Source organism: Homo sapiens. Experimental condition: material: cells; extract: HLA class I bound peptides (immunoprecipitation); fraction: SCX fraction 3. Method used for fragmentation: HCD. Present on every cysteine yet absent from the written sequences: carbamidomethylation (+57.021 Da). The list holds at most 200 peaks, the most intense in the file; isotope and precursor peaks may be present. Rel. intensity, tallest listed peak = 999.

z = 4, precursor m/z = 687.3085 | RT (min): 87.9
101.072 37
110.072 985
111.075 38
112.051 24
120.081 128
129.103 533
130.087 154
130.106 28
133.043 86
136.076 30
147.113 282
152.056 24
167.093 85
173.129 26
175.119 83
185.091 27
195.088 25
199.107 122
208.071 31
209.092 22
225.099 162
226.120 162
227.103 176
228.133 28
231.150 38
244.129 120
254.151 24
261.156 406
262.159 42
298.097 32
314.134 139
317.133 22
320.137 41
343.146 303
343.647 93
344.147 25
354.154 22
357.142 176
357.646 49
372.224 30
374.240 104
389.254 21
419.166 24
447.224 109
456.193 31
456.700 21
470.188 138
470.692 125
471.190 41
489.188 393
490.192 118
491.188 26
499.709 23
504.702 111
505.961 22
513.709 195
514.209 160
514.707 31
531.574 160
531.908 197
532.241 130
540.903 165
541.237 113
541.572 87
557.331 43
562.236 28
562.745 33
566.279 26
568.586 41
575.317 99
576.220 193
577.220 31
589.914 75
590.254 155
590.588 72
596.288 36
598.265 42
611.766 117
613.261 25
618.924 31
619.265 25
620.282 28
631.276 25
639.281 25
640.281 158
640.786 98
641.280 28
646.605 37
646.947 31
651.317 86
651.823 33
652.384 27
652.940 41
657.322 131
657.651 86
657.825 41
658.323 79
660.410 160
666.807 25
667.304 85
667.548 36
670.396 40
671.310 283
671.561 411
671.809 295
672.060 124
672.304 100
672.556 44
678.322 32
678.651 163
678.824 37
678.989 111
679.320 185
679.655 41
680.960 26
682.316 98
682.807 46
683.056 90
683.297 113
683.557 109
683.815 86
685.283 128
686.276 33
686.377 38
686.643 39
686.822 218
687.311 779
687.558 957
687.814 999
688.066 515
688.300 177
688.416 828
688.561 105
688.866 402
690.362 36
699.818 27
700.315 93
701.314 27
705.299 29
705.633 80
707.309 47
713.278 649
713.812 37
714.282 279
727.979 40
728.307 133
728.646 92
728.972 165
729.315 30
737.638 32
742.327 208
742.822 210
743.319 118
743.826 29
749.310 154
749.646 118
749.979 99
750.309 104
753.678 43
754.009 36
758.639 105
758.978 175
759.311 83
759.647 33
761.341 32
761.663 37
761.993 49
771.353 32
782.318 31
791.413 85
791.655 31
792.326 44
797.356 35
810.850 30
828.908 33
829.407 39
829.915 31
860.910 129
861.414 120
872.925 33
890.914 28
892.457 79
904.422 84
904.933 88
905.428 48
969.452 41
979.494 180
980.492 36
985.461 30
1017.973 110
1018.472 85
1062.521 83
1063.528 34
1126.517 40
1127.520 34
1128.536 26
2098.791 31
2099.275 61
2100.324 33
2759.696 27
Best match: RCGDSHPESPVGFGHM(+15.99)STTGCVLNK
P(correct): 99%
Molecular formula: C112H176N36O39S3 | Theoretical neutral mass: 2745.2058 Da | Matched intensity: 66% | Bond coverage: 21 of 24 | Taxon: Homo sapiens | Precursor neutral mass: 2745.205 Da
Peak assignments: [(110.07, "H immonium"), (111.08, "H immonium isotope"), (120.08, "F immonium"), (129.10, "y1-H2O"), (130.09, "y1-NH3"), (130.11, "y1-H2O isotope"), (133.04, "C(cam) immonium"), (147.11, "y1"), (167.09, "internal-GH-CO"), (185.09, "internal-SP"), (195.09, "internal-GH"), (199.11, "internal-PE-CO"), (209.09, "internal-PE-H2O"), (225.10, "internal-SH"), (227.10, "internal-PE"), (228.13, "internal-LN"), (244.13, "y2-NH3"), (254.15, "internal-PVG"), (261.16, "y2"), (262.16, "y2 isotope"), (314.13, "internal-PES"), (317.13, "b2"), (357.14, "b6++"), (357.65, "b6++ isotope"), (374.24, "y3"), (470.19, "b8++"), (470.69, "b8++ isotope"), (471.19, "b8++ 2nd isotope"), (489.19, "b4"), (490.19, "b4 isotope"), (504.70, "b9-H2O++"), (513.71, "b9++"), (514.21, "b9++ isotope"), (514.71, "b9++ 2nd isotope"), (540.90, "b15+++"), (541.24, "b15+++ isotope"), (541.57, "b15+++ 2nd isotope"), (562.24, "b10++"), (576.22, "b5"), (577.22, "b5 isotope"), (589.91, "b16+++"), (590.25, "b16+++ isotope"), (590.59, "b16+++ 2nd isotope"), (611.77, "b11++"), (618.92, "b17+++"), (631.28, "b12-H2O++"), (640.28, "b12++"), (640.79, "b12++ isotope"), (671.31, "precursor-CH4SO++++"), (671.56, "precursor-CH4SO++++ isotope"), (671.81, "precursor-CH4SO++++ 2nd isotope"), (672.06, "precursor-CH4SO++++ 3rd isotope"), (678.65, "y19+++"), (678.99, "y19+++ isotope"), (679.32, "y19+++ 2nd isotope"), (679.66, "y19+++ 3rd isotope"), (682.81, "precursor-H2O++++"), (683.06, "precursor-NH3++++"), (685.28, "a6"), (687.31, "precursor++++"), (687.56, "precursor++++ isotope"), (687.81, "precursor++++ 2nd isotope"), (688.07, "precursor++++ 3rd isotope"), (690.36, "y6"), (705.30, "b20+++"), (713.28, "b6"), (713.81, "b13++"), (714.28, "b6 isotope"), (742.33, "b14++"), (742.82, "b14++ isotope"), (743.32, "b14++ 2nd isotope"), (743.83, "b14++ 3rd isotope"), (758.64, "b21+++"), (758.98, "b21+++ isotope"), (759.31, "b21+++ 2nd isotope"), (759.65, "b21+++ 3rd isotope"), (791.41, "y7"), (791.66, "b22+++"), (792.33, "b7-H2O"), (810.85, "b15++"), (828.91, "y16-CH4SO++"), (829.41, "y16-CH4SO++ isotope"), (829.92, "y16-CH4SO++ 2nd isotope"), (860.91, "y16++"), (861.41, "y16++ isotope"), (892.46, "y8"), (904.42, "y17++"), (979.49, "y9"), (980.49, "y9 isotope"), (1062.52, "y10-CH4SO"), (1063.53, "y10-CH4SO isotope"), (1126.52, "y10"), (1127.52, "y10 isotope")]